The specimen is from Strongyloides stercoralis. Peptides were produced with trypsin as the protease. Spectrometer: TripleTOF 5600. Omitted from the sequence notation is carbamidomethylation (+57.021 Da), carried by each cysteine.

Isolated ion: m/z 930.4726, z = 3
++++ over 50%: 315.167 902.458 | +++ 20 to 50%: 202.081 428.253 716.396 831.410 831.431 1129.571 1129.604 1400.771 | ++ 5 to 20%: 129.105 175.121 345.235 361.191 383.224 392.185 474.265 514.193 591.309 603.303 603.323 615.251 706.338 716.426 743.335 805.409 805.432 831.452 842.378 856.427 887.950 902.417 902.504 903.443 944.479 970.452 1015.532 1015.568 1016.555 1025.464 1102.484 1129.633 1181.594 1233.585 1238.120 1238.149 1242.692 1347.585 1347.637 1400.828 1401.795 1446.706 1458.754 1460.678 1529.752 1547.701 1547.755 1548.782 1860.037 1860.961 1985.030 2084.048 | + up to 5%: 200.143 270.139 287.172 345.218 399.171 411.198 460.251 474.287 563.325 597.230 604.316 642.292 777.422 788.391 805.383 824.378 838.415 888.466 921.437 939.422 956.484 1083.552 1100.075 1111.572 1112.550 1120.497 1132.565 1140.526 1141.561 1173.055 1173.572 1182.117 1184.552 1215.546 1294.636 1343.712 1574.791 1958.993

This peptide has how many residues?
24 residues.

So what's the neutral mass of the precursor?
The expression (m/z − 1.00728) × 3 evaluates to 2788.396 Da.

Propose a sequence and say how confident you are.
#1 SNIIYDVKPWDDTINIADIEEGIR [0.99]

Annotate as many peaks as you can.
ion	m/z
y1+	175.121
b2+	202.081
a3+	287.172
b3+	315.167
y3+	345.218
internal IYD	392.185
b4+	428.253
y4+	474.265
internal PWDD	514.193
b5+	591.309
y5+	603.303
b6+	706.338
y6+	716.396
b7-NH3+	788.391
b7+	805.409
y7+	831.431
b15++	887.950
y8+	902.458
b16++	944.479
y9+	1015.532
y10-H2O+	1111.572
y10-NH3+	1112.550
y10+	1129.571
y20-NH3++	1173.055
y20++	1181.594
y21++	1238.120
y11+	1242.692
y12+	1343.712
b12+	1446.706
y13+	1458.754
b13-H2O+	1529.752
b13+	1547.755
b17+	1958.993
y17+	1985.030
y18+	2084.048

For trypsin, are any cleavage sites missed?
Missed cleavages: none.

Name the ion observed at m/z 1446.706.
m/z 1446.706 is labelled b12+, which refers to the first 12 residues (SNIIYDVKPWDD), charge 1+.

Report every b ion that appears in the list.
b2, b3, b4, b5, b6, b7, b12, b13, b15, b16 and b17.

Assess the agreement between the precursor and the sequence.
Taking 930.4713 as the calculated m/z, the error equals +1.4 ppm.